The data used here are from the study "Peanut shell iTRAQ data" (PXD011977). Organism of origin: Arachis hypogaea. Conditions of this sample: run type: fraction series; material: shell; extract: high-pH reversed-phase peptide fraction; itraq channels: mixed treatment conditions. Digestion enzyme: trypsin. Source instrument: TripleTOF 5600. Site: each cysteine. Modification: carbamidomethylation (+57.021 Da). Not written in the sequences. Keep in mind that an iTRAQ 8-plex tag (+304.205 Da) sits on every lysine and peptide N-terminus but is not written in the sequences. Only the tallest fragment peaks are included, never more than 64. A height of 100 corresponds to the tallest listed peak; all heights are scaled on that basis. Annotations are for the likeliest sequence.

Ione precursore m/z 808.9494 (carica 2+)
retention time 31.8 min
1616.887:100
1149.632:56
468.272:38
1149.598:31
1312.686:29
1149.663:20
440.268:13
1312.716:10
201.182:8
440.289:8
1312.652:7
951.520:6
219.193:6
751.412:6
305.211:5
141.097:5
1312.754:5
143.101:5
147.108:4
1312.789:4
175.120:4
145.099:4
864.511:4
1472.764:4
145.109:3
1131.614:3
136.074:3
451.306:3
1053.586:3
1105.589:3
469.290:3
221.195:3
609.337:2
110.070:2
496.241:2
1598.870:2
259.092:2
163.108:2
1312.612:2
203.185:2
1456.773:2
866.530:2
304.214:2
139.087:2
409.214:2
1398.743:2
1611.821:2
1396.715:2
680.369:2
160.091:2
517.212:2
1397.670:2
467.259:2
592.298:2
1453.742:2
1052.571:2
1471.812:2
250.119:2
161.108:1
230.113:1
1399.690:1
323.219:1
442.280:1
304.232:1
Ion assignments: 175.12 [y1], 409.21 [y3], 609.34 [y5], 680.37 [y6], 751.41 [y7], 864.51 [y8], 951.52 [y9], 1052.57 [y10], 1149.63 [y11], 468.27 [b1], 592.30 [y5-NH3], 467.26 [y9-H2O 2+], 1131.61 [y11-H2O], 440.29 [a1], 1616.89 [p], 136.07 [immonium Y], 305.21 [intact tag]
Best hit: YPTSIAALSFSR
Estimated probability: 99%
PTMs: only the fixed ones | Monoisotopic mass: 1615.8877 Da | Error: -2.1 ppm | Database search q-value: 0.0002 | Observed mass: 1615.884 Da | Stretches of unproven order: L8-S9, F10-S11